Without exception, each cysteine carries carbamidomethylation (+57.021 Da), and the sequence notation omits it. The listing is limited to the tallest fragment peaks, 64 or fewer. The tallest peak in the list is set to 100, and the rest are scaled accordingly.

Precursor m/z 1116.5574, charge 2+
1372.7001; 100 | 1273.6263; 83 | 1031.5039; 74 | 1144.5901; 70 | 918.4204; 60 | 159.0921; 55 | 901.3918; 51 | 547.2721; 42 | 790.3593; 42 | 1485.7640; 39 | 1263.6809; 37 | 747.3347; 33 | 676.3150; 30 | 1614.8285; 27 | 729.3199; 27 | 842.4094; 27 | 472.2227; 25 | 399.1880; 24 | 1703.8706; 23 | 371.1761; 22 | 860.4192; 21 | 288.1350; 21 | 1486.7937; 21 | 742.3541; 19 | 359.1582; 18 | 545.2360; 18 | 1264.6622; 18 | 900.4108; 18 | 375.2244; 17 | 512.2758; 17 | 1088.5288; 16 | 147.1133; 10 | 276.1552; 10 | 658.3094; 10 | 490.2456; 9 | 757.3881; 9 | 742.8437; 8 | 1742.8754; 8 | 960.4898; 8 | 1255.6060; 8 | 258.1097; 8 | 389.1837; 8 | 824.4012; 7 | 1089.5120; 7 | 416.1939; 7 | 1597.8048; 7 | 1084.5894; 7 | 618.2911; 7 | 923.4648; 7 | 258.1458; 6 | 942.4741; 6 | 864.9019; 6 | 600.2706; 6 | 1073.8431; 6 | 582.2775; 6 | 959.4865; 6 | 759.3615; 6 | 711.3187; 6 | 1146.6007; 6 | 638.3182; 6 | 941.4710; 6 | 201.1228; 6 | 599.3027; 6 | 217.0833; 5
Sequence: TTWTQEIVELIQNEGDVEK (98%)
Modified residues: none | Error: +2.0 ppm | Intensity explained: 75% | Backbone bonds with an ion: 15 of 18 | Taxon: Homo sapiens | Measured neutral mass: 2231.100 Da
Assignments:
- y(1)+, 147.1133
- y(2)+, 276.1552
- y(3)+, 375.2244
- y(5)+, 547.2721
- y(6)+, 676.3150
- y(7)+, 790.3593
- y(8)+, 918.4204
- y(9)+, 1031.5039
- y(10)+, 1144.5901
- y(11)+, 1273.6263
- y(12)+, 1372.7001
- y(14)+, 1614.8285
- b(3)+, 389.1837
- b(5)+, 618.2911
- b(6)+, 747.3347
- b(7)+, 860.4192
- b(8)+, 959.4865
- b(9)+, 1088.5288
- b(15)+, 1742.8754
- y(2)-H2O+, 258.1458
- y(6)-H2O+, 658.3094
- y(8)-H2O+, 900.4108
- y(8)-NH3+, 901.3918
- y(14)-NH3+, 1597.8048
- b(3)-H2O+, 371.1761
- b(4)-H2O+, 472.2227
- b(6)-H2O+, 729.3199
- b(7)-H2O+, 842.4094
- b(8)-H2O+, 941.4710
- internal QE, 258.1097
- internal TW, 288.1350
- internal TQE, 359.1582
- internal WTQ, 416.1939
- internal WTQE, 545.2360
- imm W, 159.0921
- b(8)-H2O+ 13C, 942.4741

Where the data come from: organism=Homo sapiens. Fragmentation = HCD.